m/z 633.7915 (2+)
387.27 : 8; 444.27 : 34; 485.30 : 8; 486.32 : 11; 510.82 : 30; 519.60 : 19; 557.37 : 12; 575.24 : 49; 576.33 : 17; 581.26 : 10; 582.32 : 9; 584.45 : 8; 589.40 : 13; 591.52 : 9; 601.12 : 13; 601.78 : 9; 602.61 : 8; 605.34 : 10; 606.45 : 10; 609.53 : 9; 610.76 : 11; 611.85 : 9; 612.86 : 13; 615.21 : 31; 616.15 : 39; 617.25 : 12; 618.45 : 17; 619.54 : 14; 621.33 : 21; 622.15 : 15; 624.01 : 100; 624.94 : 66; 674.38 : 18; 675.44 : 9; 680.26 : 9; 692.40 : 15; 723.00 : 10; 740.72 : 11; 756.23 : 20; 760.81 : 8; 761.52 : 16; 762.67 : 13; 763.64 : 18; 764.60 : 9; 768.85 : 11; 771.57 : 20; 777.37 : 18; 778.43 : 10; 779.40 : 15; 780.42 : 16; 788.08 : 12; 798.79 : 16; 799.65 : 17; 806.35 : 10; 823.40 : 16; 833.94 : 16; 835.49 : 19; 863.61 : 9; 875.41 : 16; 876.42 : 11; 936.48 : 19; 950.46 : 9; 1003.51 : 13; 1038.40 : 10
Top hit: DLYNSVMGPDR, confident
Modifications: none; Elemental formula: C53H83N15O19S; Calculated mass: 1265.5710 Da; Precursor error: -2.0 ppm; Cleavages seen: 7 of 10; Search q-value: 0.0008; Neutral mass: 1265.568 Da; Order not fixed by the main ion series: D1-L2, P9-R11
Assigned peaks:
| m/z | ion |
|---|---|
| 387.27 | y3 |
| 444.27 | y4 |
| 575.24 | y5 |
| 674.38 | y6 |
| 761.52 | y7 |
| 875.41 | y8 |
| 1038.40 | y9 |
| 692.40 | b6 |
| 823.40 | b7 |
| 510.82 | y9-H2O^2 |
| 806.35 | b7-NH3 |
| 576.33 | y5 iso1 |
| 675.44 | y6 iso1 |
| 876.42 | y8 iso1 |

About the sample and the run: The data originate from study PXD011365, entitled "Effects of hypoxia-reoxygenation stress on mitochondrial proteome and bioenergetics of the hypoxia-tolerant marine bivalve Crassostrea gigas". Sample organism: Magallana gigas. Recorded for this sample: material: gill mitochondria; extract: phosphoprotein-enriched mitochondrial proteins. For digestion, trypsin was used. MS2 resolution: low (0.5 m/z tolerance).